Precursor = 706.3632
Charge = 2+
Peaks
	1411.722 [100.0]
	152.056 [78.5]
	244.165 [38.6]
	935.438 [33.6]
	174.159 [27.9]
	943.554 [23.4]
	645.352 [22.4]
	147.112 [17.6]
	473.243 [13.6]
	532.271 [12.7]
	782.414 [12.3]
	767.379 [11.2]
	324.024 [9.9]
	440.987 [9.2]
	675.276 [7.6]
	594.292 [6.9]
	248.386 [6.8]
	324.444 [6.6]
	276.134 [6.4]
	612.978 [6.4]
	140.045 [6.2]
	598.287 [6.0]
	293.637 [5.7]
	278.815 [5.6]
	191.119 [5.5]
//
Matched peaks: 147.112 (y1 +K), 244.165 (y2 +P), 532.271 (y5 +SSN), 645.352 (y6 +I), 782.414 (y7 +H), 473.243 (y8^2 +Y), 767.379 (b6), 1411.722 (parent)
Candidates, best first: {"(pyro)-QLLEYHISSNPK": 0.99}
Molecular formula: C64H98N16O20
Calculated monoisotopic mass: 1410.7143 Da
Explained intensity: 48%
Protein: EGF domain-specific O-linked N-acetylglucosamine transferase (CELE_H12D21.10, Q9XTX0)
Position in protein: 28-39
Neutral mass: 1410.712 Da

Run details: Sample source (organism): Caenorhabditis elegans. Experimental condition: material: whole worm lysate, RNA bait pulldown; time: gravid adult; medium: NGM plates with E. coli HB101. Protein digestion was performed with trypsin. The experiment used Q Exactive as its mass spectrometer. Processing: isotope clusters collapsed and converted to charge 1; other peaks left as measured.